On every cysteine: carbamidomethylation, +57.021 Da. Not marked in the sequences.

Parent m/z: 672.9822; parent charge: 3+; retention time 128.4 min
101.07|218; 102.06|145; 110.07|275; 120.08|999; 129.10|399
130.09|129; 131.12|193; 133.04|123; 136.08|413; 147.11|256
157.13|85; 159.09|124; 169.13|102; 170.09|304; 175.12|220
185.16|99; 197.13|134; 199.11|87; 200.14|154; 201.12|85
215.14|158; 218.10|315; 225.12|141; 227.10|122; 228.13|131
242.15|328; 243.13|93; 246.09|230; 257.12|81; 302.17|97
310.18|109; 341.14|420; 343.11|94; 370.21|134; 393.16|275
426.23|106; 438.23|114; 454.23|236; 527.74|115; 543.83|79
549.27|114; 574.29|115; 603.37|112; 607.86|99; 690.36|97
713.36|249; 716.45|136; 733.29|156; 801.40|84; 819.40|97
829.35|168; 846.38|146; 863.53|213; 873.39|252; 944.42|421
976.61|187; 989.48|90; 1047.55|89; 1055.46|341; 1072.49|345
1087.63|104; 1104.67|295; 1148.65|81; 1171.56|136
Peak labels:
imm. F 120.08
y7 944.42
internal PEN 341.14
imm. Y 136.08
y1-18 129.10
y8 1072.49
y8-17 1055.46
a2 218.10
b3 393.16
y1 147.11
y6 873.39
y5 713.36
internal PENL 454.23
b2 246.09
imm. Q 101.07
b7-17 829.35
b6 733.29
internal NL-28 200.14
b7 846.38
imm. E 102.06
y9 1171.56
internal NL 228.13
y1-17 130.09
imm. C(cam) 133.04
internal PE 227.10
y3 438.23
y4-17 549.27
y2 310.18
internal PE-28 199.11
internal QQ 257.12
Matches: {"NMFPENLVQACFQQYK": "99%"}
Chemical formula: C90H133N23O26S2 | Theoretical neutral mass: 2015.9234 Da | Mass error: +0.7 ppm | Bonds covered: 11 of 15 | Organism: Mus musculus | Residues the ladder does not order: N1-M2, P4-N6, F12-Q13
Apparently also in the isolation window: LQQIFIELTLK (2+, m/z 673.41): b2 242.15, b3 370.21, y5 603.37, y6 716.45, y7 863.53, y9 1104.67

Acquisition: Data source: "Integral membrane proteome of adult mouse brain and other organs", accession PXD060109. The sample was sourced from Mus musculus. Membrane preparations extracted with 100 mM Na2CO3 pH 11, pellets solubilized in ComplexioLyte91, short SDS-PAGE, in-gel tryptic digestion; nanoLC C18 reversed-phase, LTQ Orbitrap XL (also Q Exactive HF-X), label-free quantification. Conditions of this sample: genotype: wild type; material: kidney; extract: integral membrane fraction (carbonate-extracted); time: adult. Digestion was done with trypsin.